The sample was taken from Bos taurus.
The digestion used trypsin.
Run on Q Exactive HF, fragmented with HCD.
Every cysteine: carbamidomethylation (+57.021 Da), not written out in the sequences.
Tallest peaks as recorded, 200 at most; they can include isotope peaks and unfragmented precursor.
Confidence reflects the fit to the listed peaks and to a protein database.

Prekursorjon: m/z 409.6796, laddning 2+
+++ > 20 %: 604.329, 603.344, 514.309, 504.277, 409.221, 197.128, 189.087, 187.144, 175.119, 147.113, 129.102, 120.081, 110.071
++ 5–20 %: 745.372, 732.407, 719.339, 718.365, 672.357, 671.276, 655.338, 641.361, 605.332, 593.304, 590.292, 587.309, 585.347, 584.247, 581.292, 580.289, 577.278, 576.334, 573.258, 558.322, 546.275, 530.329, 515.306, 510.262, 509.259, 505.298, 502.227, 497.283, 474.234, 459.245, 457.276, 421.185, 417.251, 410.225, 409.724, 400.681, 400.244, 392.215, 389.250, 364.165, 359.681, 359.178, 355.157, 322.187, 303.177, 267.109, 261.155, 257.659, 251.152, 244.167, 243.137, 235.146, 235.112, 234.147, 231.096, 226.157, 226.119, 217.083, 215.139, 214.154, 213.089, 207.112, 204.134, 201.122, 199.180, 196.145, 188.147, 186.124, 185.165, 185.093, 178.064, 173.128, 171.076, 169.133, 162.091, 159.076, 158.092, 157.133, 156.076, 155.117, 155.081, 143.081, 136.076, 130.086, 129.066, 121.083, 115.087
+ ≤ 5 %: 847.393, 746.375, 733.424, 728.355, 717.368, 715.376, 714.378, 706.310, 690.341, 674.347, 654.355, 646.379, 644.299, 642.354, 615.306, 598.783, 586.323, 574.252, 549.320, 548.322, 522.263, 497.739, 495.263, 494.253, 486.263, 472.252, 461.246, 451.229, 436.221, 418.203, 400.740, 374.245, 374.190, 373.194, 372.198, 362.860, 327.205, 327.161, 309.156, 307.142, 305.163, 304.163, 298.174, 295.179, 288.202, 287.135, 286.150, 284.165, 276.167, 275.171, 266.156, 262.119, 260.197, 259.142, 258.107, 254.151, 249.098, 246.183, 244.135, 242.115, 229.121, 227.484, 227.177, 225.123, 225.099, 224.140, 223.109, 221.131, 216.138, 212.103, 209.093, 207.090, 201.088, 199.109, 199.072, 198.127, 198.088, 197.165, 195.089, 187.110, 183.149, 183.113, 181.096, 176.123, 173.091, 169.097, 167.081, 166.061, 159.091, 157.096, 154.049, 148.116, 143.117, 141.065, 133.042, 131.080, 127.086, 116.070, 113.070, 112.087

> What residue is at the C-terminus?
Lysine, written K.

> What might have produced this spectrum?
{"FSYGGCK": "99%"}

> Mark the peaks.
imm. F at 120.081; y1-H2O at 129.102; y1 at 147.113; y1-NH3 at 130.086; a2 at 207.112; imm. Y at 136.076; y6 at 671.276; y5 at 584.247; y4 at 421.185; imm. F isotope at 121.083; y3 at 364.165; b2 at 235.112; y2 at 307.142; imm. C(cam) at 133.042; y1 isotope at 148.116